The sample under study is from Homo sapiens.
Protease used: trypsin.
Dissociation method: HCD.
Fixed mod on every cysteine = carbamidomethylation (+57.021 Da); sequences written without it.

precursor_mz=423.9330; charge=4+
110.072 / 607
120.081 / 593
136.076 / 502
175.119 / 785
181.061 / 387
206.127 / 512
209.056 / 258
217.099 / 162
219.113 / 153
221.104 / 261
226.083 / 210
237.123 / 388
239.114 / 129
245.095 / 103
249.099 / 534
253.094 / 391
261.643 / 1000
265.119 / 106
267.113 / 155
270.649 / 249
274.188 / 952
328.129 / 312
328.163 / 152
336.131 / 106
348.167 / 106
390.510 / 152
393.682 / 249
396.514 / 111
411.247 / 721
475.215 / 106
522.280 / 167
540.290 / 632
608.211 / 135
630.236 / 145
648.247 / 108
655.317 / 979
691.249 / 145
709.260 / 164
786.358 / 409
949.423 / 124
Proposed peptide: ENFDHTYMDEHVR
P(correct): 0.99
Calculated monoisotopic mass: 1691.6998 Da
Error: +1.8 ppm
Explained intensity: 78%
Backbone bonds with an ion: 8 of 12
Taxon: Homo sapiens
Interpreted peaks: imm. H (110.072) | imm. F (120.081) | imm. Y (136.076) | y1 (175.119) | y3²⁺ (206.127) | y5³⁺ (219.113) | internal HT-H2O (221.104) | b2-H2O (226.083) | internal TY-CO (237.123) | internal HT (239.114) | internal DH (253.094) | y4-H2O²⁺ (261.643) | internal TY (265.119) | y4²⁺ (270.649) | y2 (274.188) | y5²⁺ (328.163) | y6²⁺ (393.682) | y9³⁺ (396.514) | y3 (411.247) | y7²⁺ (475.215) | y4-H2O (522.280) | y4 (540.290) | y5 (655.317) | y6 (786.358) | y7 (949.423)